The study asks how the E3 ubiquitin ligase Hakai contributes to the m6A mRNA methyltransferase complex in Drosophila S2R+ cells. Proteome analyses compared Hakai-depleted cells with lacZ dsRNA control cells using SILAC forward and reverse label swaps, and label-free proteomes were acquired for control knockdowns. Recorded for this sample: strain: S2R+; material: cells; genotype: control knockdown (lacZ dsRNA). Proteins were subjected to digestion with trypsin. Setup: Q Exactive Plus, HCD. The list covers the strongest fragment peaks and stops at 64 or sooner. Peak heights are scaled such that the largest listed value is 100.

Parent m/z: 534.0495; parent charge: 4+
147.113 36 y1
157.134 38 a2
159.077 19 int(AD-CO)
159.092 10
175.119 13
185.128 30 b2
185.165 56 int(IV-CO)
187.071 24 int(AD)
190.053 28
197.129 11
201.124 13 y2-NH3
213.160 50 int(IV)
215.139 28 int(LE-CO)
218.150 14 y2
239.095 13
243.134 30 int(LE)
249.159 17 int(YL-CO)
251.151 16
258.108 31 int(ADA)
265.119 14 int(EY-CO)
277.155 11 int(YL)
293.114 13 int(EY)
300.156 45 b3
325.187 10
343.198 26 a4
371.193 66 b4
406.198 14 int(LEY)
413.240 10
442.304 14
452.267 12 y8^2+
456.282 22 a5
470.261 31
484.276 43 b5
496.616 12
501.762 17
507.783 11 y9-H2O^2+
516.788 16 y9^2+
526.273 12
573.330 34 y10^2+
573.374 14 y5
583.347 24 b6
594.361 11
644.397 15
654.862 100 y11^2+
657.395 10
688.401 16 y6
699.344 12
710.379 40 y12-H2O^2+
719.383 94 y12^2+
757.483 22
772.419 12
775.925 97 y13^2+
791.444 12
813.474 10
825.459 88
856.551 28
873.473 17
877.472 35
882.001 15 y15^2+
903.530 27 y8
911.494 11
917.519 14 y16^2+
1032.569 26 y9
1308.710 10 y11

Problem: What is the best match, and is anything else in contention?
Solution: IADAIVLEYLQ(+0.98)SKDKNLAK (confidence 0.99)

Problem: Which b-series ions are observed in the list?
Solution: b2, b3, b4, b5 and b6.

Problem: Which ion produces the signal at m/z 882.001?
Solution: Peak at m/z 882.001, assigned y15^2+: the last 15 residues (IVLEYLQSKDKNLAK), charge 2+.

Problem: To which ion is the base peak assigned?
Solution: The ion at m/z 654.862 is y11^2+, corresponding to the last 11 residues (YLQSKDKNLAK), charge 2+.

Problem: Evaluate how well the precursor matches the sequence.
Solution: By calculation the m/z is 534.0505, which means an error of -1.9 ppm.